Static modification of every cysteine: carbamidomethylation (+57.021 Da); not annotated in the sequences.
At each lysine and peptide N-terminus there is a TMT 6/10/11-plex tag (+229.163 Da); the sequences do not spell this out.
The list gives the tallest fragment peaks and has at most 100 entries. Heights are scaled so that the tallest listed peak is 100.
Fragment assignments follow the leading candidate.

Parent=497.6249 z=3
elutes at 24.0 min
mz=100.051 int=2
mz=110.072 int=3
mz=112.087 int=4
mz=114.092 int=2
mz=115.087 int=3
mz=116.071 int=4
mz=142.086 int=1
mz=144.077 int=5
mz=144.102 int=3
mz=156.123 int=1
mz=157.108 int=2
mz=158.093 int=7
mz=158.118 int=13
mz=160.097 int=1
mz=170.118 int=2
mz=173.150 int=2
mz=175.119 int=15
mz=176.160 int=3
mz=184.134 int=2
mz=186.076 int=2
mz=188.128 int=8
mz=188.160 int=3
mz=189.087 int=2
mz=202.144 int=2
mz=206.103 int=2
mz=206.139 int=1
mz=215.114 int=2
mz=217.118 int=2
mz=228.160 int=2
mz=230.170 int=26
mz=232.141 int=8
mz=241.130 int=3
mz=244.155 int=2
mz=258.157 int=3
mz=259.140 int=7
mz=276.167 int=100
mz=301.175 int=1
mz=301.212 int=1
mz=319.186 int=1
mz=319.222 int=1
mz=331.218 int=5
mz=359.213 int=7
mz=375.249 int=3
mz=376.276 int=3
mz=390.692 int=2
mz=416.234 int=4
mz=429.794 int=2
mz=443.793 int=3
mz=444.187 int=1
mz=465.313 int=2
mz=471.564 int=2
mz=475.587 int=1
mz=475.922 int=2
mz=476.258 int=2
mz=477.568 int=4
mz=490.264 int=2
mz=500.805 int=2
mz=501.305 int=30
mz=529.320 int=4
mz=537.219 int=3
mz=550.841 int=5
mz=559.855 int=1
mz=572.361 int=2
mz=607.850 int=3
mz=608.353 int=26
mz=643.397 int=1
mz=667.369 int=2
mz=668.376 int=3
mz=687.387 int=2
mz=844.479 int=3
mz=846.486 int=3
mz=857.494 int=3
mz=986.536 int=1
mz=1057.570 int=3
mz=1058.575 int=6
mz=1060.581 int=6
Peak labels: 276.167 = y2 | 501.305 = b5++ | 230.170 = whole tag | 608.353 = b7++ | 175.119 = y1 | 158.093 = y1-NH3 | 359.213 = b1 | 259.140 = y2-NH3 | 331.218 = a1 | 550.841 = b6++ | 112.087 = imm. R-NH3 | 529.320 = b3 | 416.234 = b2 | 258.157 = y2-H2O | 443.793 = b4++ | 157.108 = y1-H2O | 687.387 = internal-KDVD | 490.264 = y4 | 572.361 = internal-KDV | 643.397 = internal-GLKD
Best match: EGLKDVDTR
Confidence in the match: 0.99
Modified residues: only the fixed ones
Chemical formula: C58[13C]8H113N15[15N]2O21
Monoisotopic mass: 1489.8506 Da
Precursor mass error: +1.5 ppm
Matched intensity: 63%
Bond coverage: 8 of 8
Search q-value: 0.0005
Source protein: Iron-sulfur clusters transporter ABCB7, mitochondrial (Abcb7, Q61102)
Residues whose order the peaks leave open: none

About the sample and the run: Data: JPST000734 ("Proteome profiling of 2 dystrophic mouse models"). Origin (species): Mus musculus. Conditions of this sample: strain: C57BL/6 background; material: tibialis anterior muscle; health: mixed: healthy and Duchenne muscular dystrophy models; time: 80 weeks of age; multiplexed genotypes: wild type, mdx, mdx52 (3 mice each); fraction: IEF fraction 48. Proteins were proteolysed with trypsin. Run on Q Exactive, fragmented with HCD.